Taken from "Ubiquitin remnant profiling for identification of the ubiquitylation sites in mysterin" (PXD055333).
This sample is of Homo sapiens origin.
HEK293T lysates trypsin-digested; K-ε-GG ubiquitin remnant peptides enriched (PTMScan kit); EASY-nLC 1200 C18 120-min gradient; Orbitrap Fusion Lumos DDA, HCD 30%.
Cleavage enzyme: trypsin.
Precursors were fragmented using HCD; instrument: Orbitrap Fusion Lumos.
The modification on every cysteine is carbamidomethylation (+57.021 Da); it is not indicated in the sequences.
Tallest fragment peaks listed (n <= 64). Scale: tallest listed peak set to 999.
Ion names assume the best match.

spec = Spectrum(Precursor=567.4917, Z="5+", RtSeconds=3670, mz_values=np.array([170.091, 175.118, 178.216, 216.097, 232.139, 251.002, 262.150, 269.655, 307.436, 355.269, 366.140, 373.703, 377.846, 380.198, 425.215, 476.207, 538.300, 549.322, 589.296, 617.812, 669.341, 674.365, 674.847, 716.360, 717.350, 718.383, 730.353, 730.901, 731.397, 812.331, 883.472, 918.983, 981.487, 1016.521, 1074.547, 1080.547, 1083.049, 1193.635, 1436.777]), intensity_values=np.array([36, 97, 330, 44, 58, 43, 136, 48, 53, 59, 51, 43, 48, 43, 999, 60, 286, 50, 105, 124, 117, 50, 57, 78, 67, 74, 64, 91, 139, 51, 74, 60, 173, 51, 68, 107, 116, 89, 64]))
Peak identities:
| m/z | ion |
|---|---|
| 175.12 | y1+ |
| 262.15 | y2+ |
| 425.22 | y3+ |
| 538.30 | y4+ |
| 269.66 | y4++ |
| 669.34 | y5+ |
| 216.10 | b3+ |
| 1083.05 | b20++ |
| 1016.52 | b19-H2O++ |
| 1074.55 | b20-NH3++ |
Proposed sequence: GGTNADTIK[GG]LVK[GG]VHGGTTADMIYSR
Estimated confidence: unlikely, 25%
Next best: another sequence or form (likely, 75%)
Precursor neutral mass: 2832.422 Da